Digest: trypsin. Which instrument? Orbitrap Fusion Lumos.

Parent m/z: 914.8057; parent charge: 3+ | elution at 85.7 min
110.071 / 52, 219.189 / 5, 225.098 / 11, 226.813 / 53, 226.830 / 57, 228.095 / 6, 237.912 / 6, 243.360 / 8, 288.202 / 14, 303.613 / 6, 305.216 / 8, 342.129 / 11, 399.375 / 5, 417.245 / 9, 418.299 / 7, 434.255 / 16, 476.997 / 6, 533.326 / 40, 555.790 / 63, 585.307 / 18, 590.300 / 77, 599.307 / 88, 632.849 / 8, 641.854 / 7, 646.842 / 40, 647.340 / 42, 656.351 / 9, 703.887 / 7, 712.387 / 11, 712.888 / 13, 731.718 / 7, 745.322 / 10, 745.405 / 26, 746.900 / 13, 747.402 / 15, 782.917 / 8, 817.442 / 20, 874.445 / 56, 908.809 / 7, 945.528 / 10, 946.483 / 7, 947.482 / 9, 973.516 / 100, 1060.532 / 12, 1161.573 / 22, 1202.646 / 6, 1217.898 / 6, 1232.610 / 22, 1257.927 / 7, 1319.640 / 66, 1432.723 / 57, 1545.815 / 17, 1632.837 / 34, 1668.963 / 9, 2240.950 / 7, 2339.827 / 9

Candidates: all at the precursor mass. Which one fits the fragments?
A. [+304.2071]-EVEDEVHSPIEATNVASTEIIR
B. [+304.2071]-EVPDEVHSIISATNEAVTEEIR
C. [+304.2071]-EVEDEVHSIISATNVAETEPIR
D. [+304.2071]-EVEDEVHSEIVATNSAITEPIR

B

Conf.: very high, 99%
Assigned peaks: 110.071 (Imm-H), 225.098 (int(HS)), 288.202 (y2+), 305.216 (cleaved tag), 342.129 (int(PDE)), 417.245 (y3+), 434.255 (b1+), 533.326 (b2+), 555.790 (b7++), 590.300 (b8-H2O++), 599.307 (b8++), 646.842 (b9-H2O++), 647.340 (y5+), 712.387 (b10++), 712.888 (b10++ iso1), 745.405 (b4+), 746.900 (b11-H2O++), 747.402 (b11-H2O++ iso1), 817.442 (y7+), 874.445 (b5+), 908.809 (prec-H2O+++), 946.483 (y8+), 973.516 (b6+), 1060.532 (y9+), 1161.573 (y10+), 1232.610 (y11+), 1319.640 (y12+), 1432.723 (y13+), 1545.815 (y14+), 1632.837 (y15+)